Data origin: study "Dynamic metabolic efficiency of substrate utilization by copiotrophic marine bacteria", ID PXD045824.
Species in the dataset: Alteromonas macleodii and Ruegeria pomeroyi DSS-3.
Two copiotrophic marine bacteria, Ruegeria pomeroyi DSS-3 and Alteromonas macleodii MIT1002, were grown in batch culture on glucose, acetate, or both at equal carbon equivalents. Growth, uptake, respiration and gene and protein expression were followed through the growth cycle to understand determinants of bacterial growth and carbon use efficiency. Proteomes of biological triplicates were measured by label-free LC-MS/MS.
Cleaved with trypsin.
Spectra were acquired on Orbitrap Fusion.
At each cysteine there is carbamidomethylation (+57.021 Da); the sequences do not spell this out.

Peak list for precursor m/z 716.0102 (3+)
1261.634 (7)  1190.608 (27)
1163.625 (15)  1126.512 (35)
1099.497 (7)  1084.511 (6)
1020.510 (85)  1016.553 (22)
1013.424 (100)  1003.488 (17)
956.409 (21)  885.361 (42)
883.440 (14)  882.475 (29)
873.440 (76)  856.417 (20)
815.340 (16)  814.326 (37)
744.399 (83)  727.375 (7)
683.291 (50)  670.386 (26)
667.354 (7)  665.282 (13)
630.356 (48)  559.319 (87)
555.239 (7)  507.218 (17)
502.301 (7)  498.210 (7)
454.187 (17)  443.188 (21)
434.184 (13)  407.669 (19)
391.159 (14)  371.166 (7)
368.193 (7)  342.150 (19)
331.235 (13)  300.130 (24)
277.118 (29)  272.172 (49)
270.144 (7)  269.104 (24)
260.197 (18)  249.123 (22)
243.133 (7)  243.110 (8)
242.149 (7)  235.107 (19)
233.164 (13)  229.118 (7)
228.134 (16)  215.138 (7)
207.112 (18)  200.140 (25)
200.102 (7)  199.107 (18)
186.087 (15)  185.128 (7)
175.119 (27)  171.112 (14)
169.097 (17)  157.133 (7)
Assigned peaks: 260.197 [y2 +LK]; 331.235 [y3 +A]; 502.301 [y5 +GN]; 559.319 [y6 +G]; 630.356 [y7 +A]; 744.399 [y8 +N]; 873.440 [y9 +E]; 1020.510 [y10 +F]; 1190.608 [y12 +GL]; 269.104 [b2 +MH]; 454.187 [b4 +GQ]; 555.239 [b5 +T]; 683.291 [b6 +Q]; 342.150 [b6++]; 814.326 [b7 +M]; 407.669 [b7++]; 885.361 [b8 +A]; 443.188 [b8++]; 956.409 [b9 +A]; 1013.424 [b10 +G]; 507.218 [b10++]; 1126.512 [b11 +L]; 727.375 [y8-NH3]; 856.417 [y9-NH3]; 1003.488 [y10-NH3]; 665.282 [b6-H2O]; 434.184 [b8-H2O++]; 498.210 [b10-H2O++]; 157.133 [int AL-CO]; 171.112 [int GL]; 185.128 [int AL]; 186.087 [int GQ]; 200.102 [int AAG]; 242.149 [int AGL]; 243.110 [int NAG]; 249.123 [int FE-CO]; 277.118 [int FE]; 300.130 [int NAGG]; 391.159 [int FEN]
Assignment: MHGQTQMAAGLFENAGGNALK (confident, 99%)
Mods: none | Molecular formula: C90H144N28O29S2 | Monoisotopic mass: 2145.0095 Da | Matched intensity: 73% | From protein: CENP-V/GFA domain-containing protein (SPO3769, Q5LLZ5) | Protein positions: 86-106 | Measured neutral mass: 2145.009 Da | Order taken from the database: M1-H2, G3-Q4, G17-N18, L20-K21